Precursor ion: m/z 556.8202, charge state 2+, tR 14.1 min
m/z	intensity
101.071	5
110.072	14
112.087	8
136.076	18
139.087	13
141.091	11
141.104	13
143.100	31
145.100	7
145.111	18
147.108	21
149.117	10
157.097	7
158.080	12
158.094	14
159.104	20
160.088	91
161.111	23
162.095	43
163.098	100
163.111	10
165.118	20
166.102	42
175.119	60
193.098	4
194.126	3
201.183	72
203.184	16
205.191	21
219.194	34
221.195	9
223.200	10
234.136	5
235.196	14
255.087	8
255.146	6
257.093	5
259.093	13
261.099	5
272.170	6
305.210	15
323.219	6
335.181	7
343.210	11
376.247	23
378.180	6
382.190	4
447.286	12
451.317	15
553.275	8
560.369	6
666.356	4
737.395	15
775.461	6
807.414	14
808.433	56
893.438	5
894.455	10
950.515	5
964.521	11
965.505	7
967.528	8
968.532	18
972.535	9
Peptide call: [iTRAQ8plex]-AAISAGYR [65%] or [iTRAQ8plex]-AALSAGYR [35%]
Observed mass: 1111.626 Da
Assigned peaks, assuming the first:
175.12 → y(1)
553.28 → y(5)
666.36 → y(6)
737.40 → y(7)
376.25 → b(1)
447.29 → b(2)
560.37 → b(3)
775.46 → b(6)
158.09 → y(1)-NH3
378.18 → y(3)-NH3
112.09 → immonium R-NH3
136.08 → immonium Y
305.21 → tag ion

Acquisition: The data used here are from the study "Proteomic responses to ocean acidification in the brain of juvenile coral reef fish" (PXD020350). The analysed material came from Acanthochromis polyacanthus. Conditions of this sample: material: whole brain; time: juvenile, 5 weeks old; extract: protein, tryptic peptides, SCX fractionated; mixed channels: control and elevated CO2 (short-term, long-term, inter-generational) for sensitive and tolerant parental phenotypes. Digestion of the proteins employed trypsin. MS instrument: Q Exactive HF.